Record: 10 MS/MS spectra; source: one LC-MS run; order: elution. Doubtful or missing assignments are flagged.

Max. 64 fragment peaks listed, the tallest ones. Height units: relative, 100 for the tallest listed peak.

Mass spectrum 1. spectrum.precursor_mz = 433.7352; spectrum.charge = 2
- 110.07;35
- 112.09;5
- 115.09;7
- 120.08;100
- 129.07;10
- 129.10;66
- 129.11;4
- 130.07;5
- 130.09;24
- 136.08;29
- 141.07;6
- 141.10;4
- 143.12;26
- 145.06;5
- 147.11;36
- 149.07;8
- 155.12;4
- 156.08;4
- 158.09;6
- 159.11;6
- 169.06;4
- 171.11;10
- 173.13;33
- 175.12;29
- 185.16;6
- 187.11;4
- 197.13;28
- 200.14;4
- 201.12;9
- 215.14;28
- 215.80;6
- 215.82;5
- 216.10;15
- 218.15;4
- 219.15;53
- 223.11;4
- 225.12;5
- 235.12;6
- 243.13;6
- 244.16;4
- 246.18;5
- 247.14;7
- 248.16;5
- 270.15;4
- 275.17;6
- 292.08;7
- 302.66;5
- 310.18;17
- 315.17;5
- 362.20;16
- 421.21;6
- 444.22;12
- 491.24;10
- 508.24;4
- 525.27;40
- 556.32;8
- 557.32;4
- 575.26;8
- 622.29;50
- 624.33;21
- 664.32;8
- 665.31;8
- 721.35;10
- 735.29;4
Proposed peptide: ELVSQYK
Probability correct: 0.65
Other contenders: none close
Precursor neutral mass: 865.456 Da
Peak identities: y1-H2O (129.10), y4 (525.27), y1 (147.11), imm Y (136.08), a2 (215.14), y1-NH3 (130.09), y5 (624.33), y2 (310.18), y3-NH3 (421.21), b2 (243.13), b2-H2O (225.12), VSQ internal (315.17), y4-NH3 (508.24)

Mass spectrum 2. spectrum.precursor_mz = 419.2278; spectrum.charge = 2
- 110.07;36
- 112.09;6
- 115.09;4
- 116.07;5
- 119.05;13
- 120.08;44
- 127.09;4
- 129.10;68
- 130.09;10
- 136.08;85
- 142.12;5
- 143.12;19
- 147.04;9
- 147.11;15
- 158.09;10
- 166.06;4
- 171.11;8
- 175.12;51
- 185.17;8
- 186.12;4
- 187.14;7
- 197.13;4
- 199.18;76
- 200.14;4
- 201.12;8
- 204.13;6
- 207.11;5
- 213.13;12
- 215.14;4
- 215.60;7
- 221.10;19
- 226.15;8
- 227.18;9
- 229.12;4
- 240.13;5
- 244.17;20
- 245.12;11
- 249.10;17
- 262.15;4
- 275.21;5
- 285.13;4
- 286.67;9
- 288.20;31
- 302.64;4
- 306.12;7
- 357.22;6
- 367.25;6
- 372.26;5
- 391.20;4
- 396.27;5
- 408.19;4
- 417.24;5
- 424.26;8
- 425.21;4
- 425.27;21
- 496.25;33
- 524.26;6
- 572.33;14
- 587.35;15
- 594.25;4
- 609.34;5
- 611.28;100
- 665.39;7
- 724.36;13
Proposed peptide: LIDAYSR
Probability correct: 0.98
Other contenders: none close
Elemental formula: C37H60N10O12
Calculated monoisotopic mass: 836.4392 Da
Precursor neutral mass: 836.441 Da
Peak identities: y5 (611.28), imm Y (136.08), a2 (199.18), y1 (175.12), y4 (496.25), y6 (724.36), y2-NH3 (245.12), y1-NH3 (158.09), b2 (227.18), ID-CO internal (201.12), imm R-NH3 (112.09), y3 (425.21), y3-NH3 (408.19), y2 (262.15), ID internal (229.12), y5-NH3 (594.25)

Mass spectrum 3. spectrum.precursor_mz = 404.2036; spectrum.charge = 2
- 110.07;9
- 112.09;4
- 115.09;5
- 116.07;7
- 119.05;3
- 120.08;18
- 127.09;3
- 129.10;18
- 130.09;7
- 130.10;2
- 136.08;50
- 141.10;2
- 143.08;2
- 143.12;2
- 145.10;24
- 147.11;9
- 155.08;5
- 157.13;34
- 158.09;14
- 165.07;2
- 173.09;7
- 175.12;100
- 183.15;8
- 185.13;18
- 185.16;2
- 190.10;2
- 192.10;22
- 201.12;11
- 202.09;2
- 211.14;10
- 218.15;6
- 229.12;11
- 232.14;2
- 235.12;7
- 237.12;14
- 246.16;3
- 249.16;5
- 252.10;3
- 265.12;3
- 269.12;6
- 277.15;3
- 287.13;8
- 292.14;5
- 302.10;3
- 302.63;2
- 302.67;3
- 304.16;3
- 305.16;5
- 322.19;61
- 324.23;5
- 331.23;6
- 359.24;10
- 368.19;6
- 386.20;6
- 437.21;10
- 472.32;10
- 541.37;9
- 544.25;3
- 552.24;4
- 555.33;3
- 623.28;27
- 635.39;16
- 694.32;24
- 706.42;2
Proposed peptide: LAADDFR
Probability correct: 0.95
Other contenders: none close
Elemental formula: C35H54N10O12
Calculated monoisotopic mass: 806.3923 Da
Precursor neutral mass: 806.393 Da
Peak identities: y1 (175.12), y2 (322.19), a2 (157.13), y5 (623.28), y6 (694.32), b2 (185.13), imm F (120.08), y1-NH3 (158.09), y3 (437.21), AA-CO internal (115.09), y2-NH3 (305.16), imm R-NH3 (112.09), y4 (552.24), ADD internal (302.10), AA internal (143.08)

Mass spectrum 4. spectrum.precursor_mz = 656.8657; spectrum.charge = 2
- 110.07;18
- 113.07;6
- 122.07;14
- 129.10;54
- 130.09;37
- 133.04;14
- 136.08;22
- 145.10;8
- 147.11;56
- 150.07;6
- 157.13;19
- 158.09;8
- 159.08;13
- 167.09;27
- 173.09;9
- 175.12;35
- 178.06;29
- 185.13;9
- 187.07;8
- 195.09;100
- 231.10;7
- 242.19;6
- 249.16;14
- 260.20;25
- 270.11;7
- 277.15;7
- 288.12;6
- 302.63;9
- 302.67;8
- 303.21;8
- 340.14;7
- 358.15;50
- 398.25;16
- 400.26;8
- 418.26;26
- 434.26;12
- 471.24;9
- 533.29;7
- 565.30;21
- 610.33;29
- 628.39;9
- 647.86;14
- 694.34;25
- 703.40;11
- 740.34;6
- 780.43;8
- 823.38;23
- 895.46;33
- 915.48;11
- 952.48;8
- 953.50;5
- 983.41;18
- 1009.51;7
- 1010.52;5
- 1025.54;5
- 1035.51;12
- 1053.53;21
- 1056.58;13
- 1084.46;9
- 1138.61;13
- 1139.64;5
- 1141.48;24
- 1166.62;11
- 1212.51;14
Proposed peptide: unknown
Precursor neutral mass: 1311.717 Da

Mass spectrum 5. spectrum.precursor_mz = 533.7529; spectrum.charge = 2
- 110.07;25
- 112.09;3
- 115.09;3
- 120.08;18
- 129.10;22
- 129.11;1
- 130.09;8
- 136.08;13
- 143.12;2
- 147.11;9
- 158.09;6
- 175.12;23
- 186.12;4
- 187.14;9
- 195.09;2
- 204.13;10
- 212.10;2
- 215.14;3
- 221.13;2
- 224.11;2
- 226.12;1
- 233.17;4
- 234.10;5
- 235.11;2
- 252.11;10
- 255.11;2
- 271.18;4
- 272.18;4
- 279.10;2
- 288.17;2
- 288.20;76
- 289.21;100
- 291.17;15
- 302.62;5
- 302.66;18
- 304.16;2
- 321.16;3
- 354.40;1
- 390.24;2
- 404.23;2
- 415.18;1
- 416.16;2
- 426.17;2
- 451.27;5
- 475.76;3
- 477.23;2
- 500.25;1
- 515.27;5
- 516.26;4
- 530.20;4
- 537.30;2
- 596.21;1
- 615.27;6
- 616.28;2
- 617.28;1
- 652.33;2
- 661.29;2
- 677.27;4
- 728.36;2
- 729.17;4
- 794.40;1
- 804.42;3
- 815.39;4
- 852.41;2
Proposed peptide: unassigned
Precursor neutral mass: 1065.491 Da

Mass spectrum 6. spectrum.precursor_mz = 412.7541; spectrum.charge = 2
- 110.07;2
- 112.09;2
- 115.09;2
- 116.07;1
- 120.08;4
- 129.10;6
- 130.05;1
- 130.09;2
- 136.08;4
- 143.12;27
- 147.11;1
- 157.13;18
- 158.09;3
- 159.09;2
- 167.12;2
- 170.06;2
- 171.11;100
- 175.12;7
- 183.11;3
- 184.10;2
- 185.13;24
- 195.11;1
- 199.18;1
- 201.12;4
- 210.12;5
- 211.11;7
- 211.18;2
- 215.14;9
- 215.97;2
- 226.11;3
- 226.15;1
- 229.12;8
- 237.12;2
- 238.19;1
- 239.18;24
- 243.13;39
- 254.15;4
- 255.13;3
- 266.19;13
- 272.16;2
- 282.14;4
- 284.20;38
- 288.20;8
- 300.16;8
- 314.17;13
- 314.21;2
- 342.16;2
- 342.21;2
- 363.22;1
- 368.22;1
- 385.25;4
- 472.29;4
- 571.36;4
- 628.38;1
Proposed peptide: AISLPAPR
Probability correct: 0.15
Other contenders: ALSLPAPR, probability 0.15
Precursor neutral mass: 823.494 Da
Peak identities (first sequence): b2 (185.13), a2 (157.13), y1 (175.12), b3-H2O (254.15), b4 (385.25), y1-NH3 (158.09), imm R-NH3 (112.09), b2-H2O (167.12), b3 (272.16)

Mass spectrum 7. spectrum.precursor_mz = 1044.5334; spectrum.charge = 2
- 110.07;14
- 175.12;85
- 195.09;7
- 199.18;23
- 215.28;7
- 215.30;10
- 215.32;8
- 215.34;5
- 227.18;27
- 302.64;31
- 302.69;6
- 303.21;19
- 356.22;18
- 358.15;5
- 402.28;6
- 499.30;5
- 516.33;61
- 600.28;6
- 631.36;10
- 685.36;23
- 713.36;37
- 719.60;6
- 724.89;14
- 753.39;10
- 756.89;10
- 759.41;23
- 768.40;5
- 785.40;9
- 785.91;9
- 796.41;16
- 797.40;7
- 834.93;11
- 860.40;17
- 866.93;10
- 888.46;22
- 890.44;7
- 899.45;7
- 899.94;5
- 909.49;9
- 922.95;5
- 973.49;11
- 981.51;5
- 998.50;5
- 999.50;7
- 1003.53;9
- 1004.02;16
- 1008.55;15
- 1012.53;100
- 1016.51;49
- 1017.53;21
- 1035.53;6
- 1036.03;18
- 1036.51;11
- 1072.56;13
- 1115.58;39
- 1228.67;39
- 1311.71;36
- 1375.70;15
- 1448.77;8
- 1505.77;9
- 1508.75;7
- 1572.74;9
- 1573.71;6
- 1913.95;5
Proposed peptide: LLEYGHM[Oxidation]LVQEQDNVKR
Probability correct: 0.99
Other contenders: none close
Elemental formula: C90H146N26O29S
Calculated monoisotopic mass: 2087.0470 Da
Species: Brachypodium distachyon
Precursor neutral mass: 2087.052 Da
Peak identities: prec-CH4SO^2 (1012.53), y1 (175.12), y4 (516.33), y8 (1016.51), y10 (1228.67), y9 (1115.58), b6 (713.36), y11-CH4SO (1311.71), b2 (227.18), y6 (759.41), a6 (685.36), a2 (199.18), y7 (888.46), y2 (303.21), prec-NH3^2 (1036.03), b3 (356.22), b7 (860.40), y11 (1375.70), b9-CH4SO (1008.55), imm H (110.07), y12-CH4SO^2 (724.89), b9 (1072.56), y14-CH4SO^2 (834.93), b8 (973.49), y14^2 (866.93), y13-CH4SO^2 (753.39), y12^2 (756.89), y5 (631.36), b8-CH4SO (909.49), b13 (1572.74), y13^2 (785.40), GH internal (195.09), b13-CH4SO (1508.75), y3 (402.28), prec-H2O^2 (1035.53), y4-NH3 (499.30), b16 (1913.95), YGH internal (358.15), y8-H2O (998.50)

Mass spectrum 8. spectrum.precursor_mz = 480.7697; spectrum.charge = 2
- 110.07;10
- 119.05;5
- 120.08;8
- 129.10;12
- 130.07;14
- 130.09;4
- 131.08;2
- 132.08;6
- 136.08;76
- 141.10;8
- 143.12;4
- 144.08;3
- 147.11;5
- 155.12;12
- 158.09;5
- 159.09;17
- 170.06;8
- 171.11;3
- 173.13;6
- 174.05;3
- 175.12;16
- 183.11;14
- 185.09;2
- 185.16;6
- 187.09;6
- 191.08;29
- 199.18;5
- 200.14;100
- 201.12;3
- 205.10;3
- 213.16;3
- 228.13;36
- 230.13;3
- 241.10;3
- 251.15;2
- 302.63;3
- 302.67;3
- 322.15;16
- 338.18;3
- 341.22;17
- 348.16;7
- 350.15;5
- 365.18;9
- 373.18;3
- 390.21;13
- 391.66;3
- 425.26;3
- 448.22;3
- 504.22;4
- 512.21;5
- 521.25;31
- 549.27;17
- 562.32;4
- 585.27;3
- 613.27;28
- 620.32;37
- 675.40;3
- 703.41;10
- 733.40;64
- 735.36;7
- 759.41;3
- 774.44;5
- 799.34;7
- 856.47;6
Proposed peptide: NILVMGGTR
Probability correct: 0.90
Other contenders: none close
Elemental formula: C40H73N13O12S
Calculated monoisotopic mass: 959.5222 Da
Species: Brachypodium distachyon
Precursor neutral mass: 959.525 Da
Peak identities: a2 (200.14), y7 (733.40), y6 (620.32), b2 (228.13), y5 (521.25), b3 (341.22), y1 (175.12), y4 (390.21), LV-CO internal (185.16), y1-NH3 (158.09), y5-NH3 (504.22), LV internal (213.16), y4-NH3 (373.18)

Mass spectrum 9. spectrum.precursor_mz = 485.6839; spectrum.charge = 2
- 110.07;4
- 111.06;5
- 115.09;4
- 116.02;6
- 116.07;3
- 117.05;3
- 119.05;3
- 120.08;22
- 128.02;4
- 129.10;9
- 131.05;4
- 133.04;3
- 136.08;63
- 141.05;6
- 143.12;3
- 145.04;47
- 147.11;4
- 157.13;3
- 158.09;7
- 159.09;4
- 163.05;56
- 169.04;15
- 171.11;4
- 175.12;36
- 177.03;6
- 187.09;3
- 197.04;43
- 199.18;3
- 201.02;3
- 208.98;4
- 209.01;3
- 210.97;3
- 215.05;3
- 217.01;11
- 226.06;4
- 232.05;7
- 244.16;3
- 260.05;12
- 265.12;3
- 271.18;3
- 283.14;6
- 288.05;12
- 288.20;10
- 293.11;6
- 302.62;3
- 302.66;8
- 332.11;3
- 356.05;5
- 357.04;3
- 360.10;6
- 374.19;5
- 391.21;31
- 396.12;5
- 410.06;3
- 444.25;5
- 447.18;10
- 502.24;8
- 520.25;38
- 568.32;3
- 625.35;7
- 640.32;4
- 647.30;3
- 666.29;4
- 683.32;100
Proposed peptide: no reliable match
Precursor neutral mass: 969.353 Da

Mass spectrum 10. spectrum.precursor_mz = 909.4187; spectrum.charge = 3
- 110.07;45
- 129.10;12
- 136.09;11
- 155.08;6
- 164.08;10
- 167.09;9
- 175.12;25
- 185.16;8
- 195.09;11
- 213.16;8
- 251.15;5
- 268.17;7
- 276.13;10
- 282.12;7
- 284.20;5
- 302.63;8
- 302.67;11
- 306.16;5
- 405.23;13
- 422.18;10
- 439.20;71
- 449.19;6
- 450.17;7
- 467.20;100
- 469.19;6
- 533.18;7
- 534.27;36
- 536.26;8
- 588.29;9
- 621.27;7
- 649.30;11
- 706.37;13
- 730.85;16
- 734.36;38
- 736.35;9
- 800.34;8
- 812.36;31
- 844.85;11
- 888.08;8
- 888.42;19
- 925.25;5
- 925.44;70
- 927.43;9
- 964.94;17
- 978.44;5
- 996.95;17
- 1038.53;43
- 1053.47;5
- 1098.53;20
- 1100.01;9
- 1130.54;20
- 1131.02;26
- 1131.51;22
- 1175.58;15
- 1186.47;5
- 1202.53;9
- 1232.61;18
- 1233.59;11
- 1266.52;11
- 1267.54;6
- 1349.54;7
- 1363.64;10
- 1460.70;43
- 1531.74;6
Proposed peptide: ANSGHPGLPM[Oxidation]GC[Carbamidomethyl]APMGHILYDEVMR
Probability correct: 0.99
Other contenders: none close
Elemental formula: C115H180N34O35S4
Calculated monoisotopic mass: 2725.2233 Da
Species: Brachypodium distachyon
Precursor neutral mass: 2725.234 Da
Peak identities: b5 (467.20), a5 (439.20), y7 (925.44), imm H (110.07), y8 (1038.53), y12 (1460.70), b8 (734.36), y4 (534.27), y6 (812.36), y1 (175.12), y20-CH4SO^2 (1098.53), y20^2 (1130.54), y10 (1232.61), y17-CH4SO^2 (964.94), y17^2 (996.95), y12^2 (730.85), y9 (1175.58), y3 (405.23), a8 (706.37), y5 (649.30), b13 (1266.52), b17^2 (844.85), GH internal (195.09), y11 (1363.64), GH-CO internal (167.09), y9^2 (588.29), b23-NH3^2 (1202.53), b7-NH3^2 (302.63), PMGHI internal (536.26), PGL internal (268.17), b7 (621.27), PM[Oxidation]GC[Carbamidomethyl]A internal (533.18), b5-NH3 (450.17), SGH internal (282.12), PG internal (155.08), y13 (1531.74), b5-H2O (449.19), b24-H2O^2 (1267.54), y2 (306.16), y18^2 (1053.47), HI internal (251.15), b10 (978.44)

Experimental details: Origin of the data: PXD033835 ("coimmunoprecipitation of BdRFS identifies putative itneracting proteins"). The sample was obtained from Brachypodium distachyon. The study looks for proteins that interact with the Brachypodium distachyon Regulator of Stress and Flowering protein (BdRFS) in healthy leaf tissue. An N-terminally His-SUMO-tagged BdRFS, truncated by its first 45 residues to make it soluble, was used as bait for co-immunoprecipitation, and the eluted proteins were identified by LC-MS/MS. Recorded for this sample: material: leaf; health: healthy; extract: co-immunoprecipitation eluate, in-gel trypsin digest. Protein digestion was performed with trypsin. Precursors were fragmented using HCD; instrument: Q Exactive HF.